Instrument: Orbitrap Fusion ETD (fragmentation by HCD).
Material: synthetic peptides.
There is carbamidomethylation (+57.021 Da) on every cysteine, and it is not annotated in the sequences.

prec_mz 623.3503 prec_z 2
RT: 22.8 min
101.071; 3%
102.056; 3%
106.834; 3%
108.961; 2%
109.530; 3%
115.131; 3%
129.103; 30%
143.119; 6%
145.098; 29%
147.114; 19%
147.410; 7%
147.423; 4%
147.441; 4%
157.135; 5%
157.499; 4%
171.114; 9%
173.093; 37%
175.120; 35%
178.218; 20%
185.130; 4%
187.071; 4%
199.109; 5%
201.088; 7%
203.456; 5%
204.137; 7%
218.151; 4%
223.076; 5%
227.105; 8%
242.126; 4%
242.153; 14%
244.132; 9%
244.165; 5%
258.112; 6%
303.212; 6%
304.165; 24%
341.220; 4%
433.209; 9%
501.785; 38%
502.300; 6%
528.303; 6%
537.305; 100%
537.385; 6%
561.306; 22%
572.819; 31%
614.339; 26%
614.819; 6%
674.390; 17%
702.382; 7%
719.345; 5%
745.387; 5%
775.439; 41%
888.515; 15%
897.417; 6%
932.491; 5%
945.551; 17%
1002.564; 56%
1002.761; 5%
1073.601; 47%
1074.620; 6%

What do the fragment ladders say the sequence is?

For precursor m/z 623.3503 and charge 2+: neutral mass 1244.686 Da.

From the C-terminus, the y series, with water plus one proton (19.018) as its origin:
y1 175.120: +156.102 = R
y2 304.165: +129.045 = E
y3 433.209: +129.044 = E
y4 561.306: +128.097 = K
y5 674.390: +113.084 = L/I
y6 775.439: +101.049 = T
y7 888.515: +113.076 = L/I
y8 945.551: +57.036 = G
y9 1002.564: +57.013 = G
y10 1073.601: +71.037 = A
Remaining mass between the last y ion and MH+: 172.09 = a gap that fits A + T (order open)

b series, read from the N-terminus, beginning at a proton (1.007):
b2 173.093: +172.086 = a gap that fits A + T (order open)
b3 244.132: +71.039 = A

Together the steps give [gap 172.086]AGGLTLKEER, with each open stretch written as its mass. Each L may be isoleucine.

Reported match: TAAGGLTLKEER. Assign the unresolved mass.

172.086 = TA (calculated 172.085)
Whole peptide: calculated 1244.672 Da, measured 1244.686.

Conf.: 99%
Fragment annotation:
ion	m/z
y1	175.120
y2	304.165
y3	433.209
y4	561.306
y5	674.390
y6	775.439
y7	888.515
y8	945.551
y9	1002.564
y9++	501.785
y10	1073.601
y10++	537.305
y11++	572.819
b2	173.093
b3	244.132
y10-H2O++	528.303
a2	145.098
precursor-H2O++	614.339
precursor-NH3++	614.819
internal GL-CO	143.119
internal GL	171.114
Imm-E	102.056
y10 iso1	1074.620